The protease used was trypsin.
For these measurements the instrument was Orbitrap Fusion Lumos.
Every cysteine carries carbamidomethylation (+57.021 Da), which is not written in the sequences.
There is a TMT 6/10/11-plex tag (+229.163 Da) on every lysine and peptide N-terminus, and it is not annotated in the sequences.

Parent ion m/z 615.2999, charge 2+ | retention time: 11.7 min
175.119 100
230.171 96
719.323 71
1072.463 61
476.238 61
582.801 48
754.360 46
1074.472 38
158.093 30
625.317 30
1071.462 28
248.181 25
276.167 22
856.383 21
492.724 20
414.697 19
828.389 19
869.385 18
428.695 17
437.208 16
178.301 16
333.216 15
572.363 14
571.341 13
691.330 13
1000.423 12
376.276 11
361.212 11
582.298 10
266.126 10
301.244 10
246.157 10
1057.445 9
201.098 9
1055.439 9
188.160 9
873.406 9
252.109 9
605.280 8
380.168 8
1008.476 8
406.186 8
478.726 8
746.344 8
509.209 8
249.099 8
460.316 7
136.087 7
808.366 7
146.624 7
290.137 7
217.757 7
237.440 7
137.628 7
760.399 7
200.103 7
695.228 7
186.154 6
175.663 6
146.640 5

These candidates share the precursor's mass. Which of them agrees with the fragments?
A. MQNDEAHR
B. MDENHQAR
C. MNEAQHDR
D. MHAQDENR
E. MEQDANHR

Which one? B, MDENHQAR. b and y ions matched: 3 for A, 12 for B, 3 for C, 3 for D and 3 for E.

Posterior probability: 99%
Fragment annotation: 175.119 y1 +R, 246.157 y2 +A, 625.317 y5 +NHQ, 754.360 y6 +E, 869.385 y7 +D, 361.212 b1 +M, 476.238 b2 +D, 605.280 b3 +E, 719.323 b4 +N, 856.383 b5 +H, 428.695 b5 2+, 492.724 b6 2+ +Q, 158.093 y1-NH3, 333.216 a1, 691.330 a4, 828.389 a5, 200.103 int QA, 252.109 int NH, 266.126 int HQ, 380.168 int NHQ, 509.209 int ENHQ, 230.171 whole tag